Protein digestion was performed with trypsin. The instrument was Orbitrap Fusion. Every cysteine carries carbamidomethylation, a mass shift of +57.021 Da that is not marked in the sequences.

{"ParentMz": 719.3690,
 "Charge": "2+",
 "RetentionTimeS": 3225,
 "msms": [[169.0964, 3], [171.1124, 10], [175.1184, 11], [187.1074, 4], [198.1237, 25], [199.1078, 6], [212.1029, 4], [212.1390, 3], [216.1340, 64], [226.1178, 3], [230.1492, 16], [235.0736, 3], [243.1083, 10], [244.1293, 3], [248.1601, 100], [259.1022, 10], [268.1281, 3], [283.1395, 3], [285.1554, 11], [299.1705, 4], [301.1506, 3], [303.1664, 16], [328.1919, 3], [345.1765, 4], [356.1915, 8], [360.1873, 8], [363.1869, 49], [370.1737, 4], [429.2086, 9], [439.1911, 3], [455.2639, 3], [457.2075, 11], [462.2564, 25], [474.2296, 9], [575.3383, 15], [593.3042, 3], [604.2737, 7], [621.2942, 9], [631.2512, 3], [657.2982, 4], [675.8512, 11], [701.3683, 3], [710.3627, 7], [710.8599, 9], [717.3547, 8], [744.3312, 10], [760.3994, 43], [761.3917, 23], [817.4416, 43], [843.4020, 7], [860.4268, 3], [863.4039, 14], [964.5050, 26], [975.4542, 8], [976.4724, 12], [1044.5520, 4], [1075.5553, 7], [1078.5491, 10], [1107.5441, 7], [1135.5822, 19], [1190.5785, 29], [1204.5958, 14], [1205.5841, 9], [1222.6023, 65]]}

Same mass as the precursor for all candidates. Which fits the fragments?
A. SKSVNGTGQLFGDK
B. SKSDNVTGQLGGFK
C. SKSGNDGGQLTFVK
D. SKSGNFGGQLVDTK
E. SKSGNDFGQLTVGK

SKSGNFGGQLVDTK, listed as D. Looking at matched b and y ions, we get 5 for A, 5 for B, 9 for C, 19 for D and 9 for E.

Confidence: 0.99
Peak annotations: b2-H2O (198.1237), b2-NH3 (199.1078), b2 (216.1340), y2-H2O (230.1492), GGQ internal (243.1083), y2 (248.1601), SGN internal (259.1022), b3-H2O (285.1554), GQL internal (299.1705), b3 (303.1664), y3-H2O (345.1765), GGQL internal (356.1915), b4 (360.1873), y3 (363.1869), b5-NH3 (457.2075), y4 (462.2564), b5 (474.2296), y5 (575.3383), a6 (593.3042), b6-NH3 (604.2737), b6 (621.2942), y13++ (675.8512), precursor-H2O++ (710.3627), precursor-NH3++ (710.8599), y8 (817.4416), b9 (863.4039), y9 (964.5050), b10 (976.4724), b11 (1075.5553), y10 (1078.5491), y11 (1135.5822), b12 (1190.5785), y12-H2O (1204.5958), y12-NH3 (1205.5841), y12 (1222.6023)